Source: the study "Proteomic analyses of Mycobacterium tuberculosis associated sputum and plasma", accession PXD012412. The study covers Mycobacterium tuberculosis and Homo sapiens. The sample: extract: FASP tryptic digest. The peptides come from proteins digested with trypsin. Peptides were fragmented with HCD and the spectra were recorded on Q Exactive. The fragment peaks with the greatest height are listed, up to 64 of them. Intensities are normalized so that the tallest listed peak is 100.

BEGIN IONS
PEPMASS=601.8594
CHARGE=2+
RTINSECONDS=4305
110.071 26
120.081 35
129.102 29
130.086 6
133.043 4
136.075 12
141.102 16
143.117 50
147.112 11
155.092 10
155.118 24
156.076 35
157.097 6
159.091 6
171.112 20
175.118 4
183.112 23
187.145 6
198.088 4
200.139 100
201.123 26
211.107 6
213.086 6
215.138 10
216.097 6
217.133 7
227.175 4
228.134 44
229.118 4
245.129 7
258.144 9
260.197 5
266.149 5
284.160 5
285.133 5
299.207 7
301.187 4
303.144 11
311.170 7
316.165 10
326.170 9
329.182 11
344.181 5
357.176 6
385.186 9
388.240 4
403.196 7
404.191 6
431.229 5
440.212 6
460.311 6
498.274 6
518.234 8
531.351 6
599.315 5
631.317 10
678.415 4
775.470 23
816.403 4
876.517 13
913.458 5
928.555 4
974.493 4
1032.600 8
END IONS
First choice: GIGVTPFASILK
Posterior probability: 0.99
Alternative assignments: none
Monoisotopic mass: 1201.7071 Da | Precursor mass error: -2.3 ppm | Explained intensity: 59% | Cleavages seen: 9 of 11 | Neutral mass: 1201.704 Da | Termini: one end was not made by the enzyme | Order not fixed by the main ion series: G1-I2, S9-I10
Interpreted peaks: 147.112 = y1, 260.197 = y2, 460.311 = y4, 531.351 = y5, 678.415 = y6, 775.470 = y7, 388.240 = y7^2, 876.517 = y8, 1032.600 = y10, 171.112 = b2, 228.134 = b3, 129.102 = y1-H2O, 130.086 = y1-NH3, 143.117 = a2, 200.139 = a3, 157.097 = int. GV, 183.112 = int. VT-H2O, 201.123 = int. VT, 217.133 = int. PF-CO, 227.175 = int. IL, 245.129 = int. PF, 258.144 = int. GVT, 316.165 = int. PFA, 403.196 = int. PFAS, 120.081 = imm(F)